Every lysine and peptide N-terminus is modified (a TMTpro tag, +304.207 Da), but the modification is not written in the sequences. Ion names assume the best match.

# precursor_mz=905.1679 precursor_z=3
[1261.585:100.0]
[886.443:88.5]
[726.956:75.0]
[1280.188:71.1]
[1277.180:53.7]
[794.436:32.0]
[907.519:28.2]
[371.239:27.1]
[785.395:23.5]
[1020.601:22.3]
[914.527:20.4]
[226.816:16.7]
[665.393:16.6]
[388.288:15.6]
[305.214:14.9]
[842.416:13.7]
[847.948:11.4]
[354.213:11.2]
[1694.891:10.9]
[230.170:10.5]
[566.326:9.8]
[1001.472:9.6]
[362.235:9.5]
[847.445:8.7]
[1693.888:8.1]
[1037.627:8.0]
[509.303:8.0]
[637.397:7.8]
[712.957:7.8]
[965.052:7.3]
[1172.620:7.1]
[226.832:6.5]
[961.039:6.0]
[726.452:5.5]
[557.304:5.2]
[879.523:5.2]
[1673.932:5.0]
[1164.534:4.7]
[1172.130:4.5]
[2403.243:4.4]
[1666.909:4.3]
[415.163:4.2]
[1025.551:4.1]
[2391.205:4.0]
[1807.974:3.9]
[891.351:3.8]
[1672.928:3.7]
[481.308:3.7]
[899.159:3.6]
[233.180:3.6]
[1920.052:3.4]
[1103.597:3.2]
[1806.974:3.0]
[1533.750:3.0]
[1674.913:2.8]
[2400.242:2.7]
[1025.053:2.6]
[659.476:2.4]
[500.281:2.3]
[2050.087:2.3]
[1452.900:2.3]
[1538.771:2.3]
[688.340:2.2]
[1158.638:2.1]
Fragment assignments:
371.239 y3
500.281 y4
557.304 y5
688.340 y6
785.395 y7
886.443 y8
1001.472 y9
1164.534 y10
1261.585 y11
1693.888 y12
847.445 y12^2
1806.974 y13
1920.052 y14
1025.053 y15^2
362.235 b1
509.303 b2
566.326 b3
665.393 b4
794.436 b5
907.519 b6
1020.601 b7
1452.900 b8
726.956 b8^2
914.527 b11^2
965.052 b12^2
1172.130 b16^2
354.213 y3-NH3
481.308 a2
637.397 a4
879.523 a6
899.159 parent-H2O^3
415.163 internal-PMGE
659.476 internal-LLK
305.214 intact tag
847.948 y12^2+i
1025.551 y15^2+i
1694.891 y12+i
1807.974 y13+i
Peptide: GFGVELLKPYDTPMGEPVR [99%]
Mods: only the fixed ones; Share of listed intensity explained: 69%; Backbone bonds with an ion: 16 of 18; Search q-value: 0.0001; Protein match: Putative solute-binding periplasmic protein of ABC transport (ssuA, Q6MJM3); Location: 212-230; Neutral mass: 2712.482 Da; Order not shown by the fragments: P17-R19

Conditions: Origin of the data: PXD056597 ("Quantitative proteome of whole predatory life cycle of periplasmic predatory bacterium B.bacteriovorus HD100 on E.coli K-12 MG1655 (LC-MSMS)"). The sample was obtained from Bdellovibrio bacteriovorus HD100. Experimental condition: strain: HD100 and K-12 MG1655; material: cell pellet; genotype: wild type; medium: Ca/HEPES buffer. Digestion of the proteins employed trypsin. These spectra were measured on Orbitrap Fusion Lumos.